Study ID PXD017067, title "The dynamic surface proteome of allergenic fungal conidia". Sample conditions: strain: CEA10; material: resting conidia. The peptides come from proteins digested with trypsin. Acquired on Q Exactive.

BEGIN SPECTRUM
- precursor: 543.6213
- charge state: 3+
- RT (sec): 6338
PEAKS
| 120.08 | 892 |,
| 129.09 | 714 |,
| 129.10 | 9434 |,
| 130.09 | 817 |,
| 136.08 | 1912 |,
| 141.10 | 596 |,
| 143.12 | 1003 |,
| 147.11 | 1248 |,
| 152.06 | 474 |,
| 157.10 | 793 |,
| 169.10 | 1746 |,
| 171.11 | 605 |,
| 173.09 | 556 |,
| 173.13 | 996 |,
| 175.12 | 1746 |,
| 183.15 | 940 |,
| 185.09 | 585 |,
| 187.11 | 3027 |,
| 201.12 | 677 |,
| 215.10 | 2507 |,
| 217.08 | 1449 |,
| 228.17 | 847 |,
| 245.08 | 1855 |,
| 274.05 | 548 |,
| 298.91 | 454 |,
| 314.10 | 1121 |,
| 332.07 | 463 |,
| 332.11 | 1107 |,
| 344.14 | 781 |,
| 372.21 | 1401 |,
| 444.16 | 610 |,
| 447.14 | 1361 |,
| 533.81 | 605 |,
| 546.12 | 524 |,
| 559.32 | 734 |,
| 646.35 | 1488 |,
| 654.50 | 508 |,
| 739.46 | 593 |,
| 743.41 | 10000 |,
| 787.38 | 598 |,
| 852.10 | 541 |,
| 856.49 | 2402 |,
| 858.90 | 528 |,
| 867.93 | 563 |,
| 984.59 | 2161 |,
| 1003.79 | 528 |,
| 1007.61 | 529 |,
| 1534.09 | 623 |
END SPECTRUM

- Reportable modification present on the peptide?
  No, none.

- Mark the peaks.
  175.12 is y1+, 559.32 is y5+, 646.35 is y6+, 743.41 is y7+, 372.21 is y7++, 856.49 is y8+, 984.59 is y9+, 215.10 is b2+, 344.14 is b3+, 187.11 is a2+, 157.10 is internal PS-CO, 185.09 is internal PS, 217.08 is internal ES, 228.17 is internal VK, 245.08 is internal DE, 314.10 is internal DES-H2O, 332.11 is internal DES, 447.14 is internal DESD

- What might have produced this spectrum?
  VDESDVKLPSGEVVR (confidence 99%)